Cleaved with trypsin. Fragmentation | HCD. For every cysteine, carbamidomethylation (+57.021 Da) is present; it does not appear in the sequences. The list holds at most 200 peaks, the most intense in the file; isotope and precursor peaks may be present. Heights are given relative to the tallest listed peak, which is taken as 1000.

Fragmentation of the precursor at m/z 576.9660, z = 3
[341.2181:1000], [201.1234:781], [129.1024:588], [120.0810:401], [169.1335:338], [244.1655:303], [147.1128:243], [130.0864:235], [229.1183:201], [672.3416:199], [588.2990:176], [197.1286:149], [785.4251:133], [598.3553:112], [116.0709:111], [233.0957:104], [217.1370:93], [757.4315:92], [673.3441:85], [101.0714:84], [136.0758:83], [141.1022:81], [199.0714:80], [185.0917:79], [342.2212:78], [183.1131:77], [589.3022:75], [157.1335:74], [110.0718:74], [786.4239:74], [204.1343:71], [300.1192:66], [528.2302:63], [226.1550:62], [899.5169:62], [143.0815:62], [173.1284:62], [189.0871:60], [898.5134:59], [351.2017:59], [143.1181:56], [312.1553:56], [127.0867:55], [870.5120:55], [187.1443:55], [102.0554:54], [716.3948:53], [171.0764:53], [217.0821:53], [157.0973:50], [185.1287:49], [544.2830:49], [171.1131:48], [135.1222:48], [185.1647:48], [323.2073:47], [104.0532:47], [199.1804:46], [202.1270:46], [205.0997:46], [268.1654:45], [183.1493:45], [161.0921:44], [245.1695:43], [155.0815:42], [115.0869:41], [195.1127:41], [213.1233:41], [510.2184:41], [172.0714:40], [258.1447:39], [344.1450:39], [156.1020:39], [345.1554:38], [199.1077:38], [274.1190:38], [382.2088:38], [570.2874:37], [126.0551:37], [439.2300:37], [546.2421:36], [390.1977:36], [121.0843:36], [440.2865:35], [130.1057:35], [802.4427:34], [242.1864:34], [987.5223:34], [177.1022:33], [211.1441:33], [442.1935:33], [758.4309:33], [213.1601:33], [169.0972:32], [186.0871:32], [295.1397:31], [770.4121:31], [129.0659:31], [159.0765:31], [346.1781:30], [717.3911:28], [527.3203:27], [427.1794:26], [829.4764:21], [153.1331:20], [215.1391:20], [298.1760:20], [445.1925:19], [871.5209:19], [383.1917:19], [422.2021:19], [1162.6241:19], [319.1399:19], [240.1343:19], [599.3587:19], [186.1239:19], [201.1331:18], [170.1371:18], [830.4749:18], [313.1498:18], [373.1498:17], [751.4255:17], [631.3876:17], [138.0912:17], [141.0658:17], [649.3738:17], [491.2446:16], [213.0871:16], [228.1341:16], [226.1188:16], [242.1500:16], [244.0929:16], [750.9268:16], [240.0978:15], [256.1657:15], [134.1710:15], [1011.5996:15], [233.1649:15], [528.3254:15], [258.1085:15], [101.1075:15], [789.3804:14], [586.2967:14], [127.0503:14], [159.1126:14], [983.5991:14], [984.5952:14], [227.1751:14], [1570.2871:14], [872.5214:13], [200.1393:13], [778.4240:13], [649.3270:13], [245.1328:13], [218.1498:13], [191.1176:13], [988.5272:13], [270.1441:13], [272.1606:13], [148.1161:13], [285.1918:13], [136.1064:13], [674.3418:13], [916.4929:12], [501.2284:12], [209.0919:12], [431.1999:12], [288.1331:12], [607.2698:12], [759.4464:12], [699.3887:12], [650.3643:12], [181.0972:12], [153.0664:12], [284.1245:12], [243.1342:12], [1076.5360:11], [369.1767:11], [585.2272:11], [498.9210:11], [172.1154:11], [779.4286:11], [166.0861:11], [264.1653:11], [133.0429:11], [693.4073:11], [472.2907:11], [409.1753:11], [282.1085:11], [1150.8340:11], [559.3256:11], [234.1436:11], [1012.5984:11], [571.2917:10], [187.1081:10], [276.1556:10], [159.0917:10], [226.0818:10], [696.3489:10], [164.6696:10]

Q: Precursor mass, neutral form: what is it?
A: Subtract 1.00728 from the m/z and multiply the result by 3: 1727.876 Da.

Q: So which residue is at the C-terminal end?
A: Lysine (K).

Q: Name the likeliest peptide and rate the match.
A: DLDTTPVANGFASVPPK [0.99]

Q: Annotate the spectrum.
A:
147.1128  y1 +K
244.1655  y2 +P
341.2181  y3 +P
171.1131  y3^2+
440.2865  y4 +V
527.3203  y5 +S
264.1653  y5^2+
598.3553  y6 +A
802.4427  y8 +GF
916.4929  y9 +N
987.5223  y10 +A
229.1183  b2 +DL
344.1450  b3 +D
445.1925  b4 +T
546.2421  b5 +T
129.1024  y1-18
130.0864  y1-17
226.1550  y2-18
323.2073  y3-18
785.4251  y8-17
427.1794  b4-18
528.2302  b5-18
201.1234  a2
141.0658  internal AS-18
159.0765  internal AS
159.1126  internal SV-28
169.0972  internal SV-18
169.1335  internal PV-28
172.0714  internal NG
181.0972  internal TP-18
186.0871  internal AN
187.1081  internal SV
189.0871  internal DT-28
195.1127  internal PP
197.1286  internal PV
199.0714  internal DT-18
199.1077  internal TP
217.0821  internal DT
240.1343  internal ASV-18
258.1447  internal ASV
268.1654  internal PVA
298.1760  internal TPV
319.1399  internal NGF
382.2088  internal PVAN
439.2300  internal PVANG
586.2967  internal PVANGF
101.1075  K immonium
120.0810  F immonium
121.0843  F immonium 13C
130.1057  y1-18 13C
148.1161  y1 13C
170.1371  internal PV-28 13C
202.1270  a2 13C
245.1695  y2 13C
342.2212  y3 13C
528.3254  y5 13C
599.3587  y6 13C
786.4239  y8-17 13C
988.5272  y10 13C

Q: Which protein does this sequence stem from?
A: unspecific monooxygenase (Cyp2c65, Q148B1), residues 466 to 482.

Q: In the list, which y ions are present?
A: y1, y2, y3, y4, y5, y6, y8, y9 and y10.

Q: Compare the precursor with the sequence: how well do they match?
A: The calculated m/z is 576.9649, so the error is +1.8 ppm.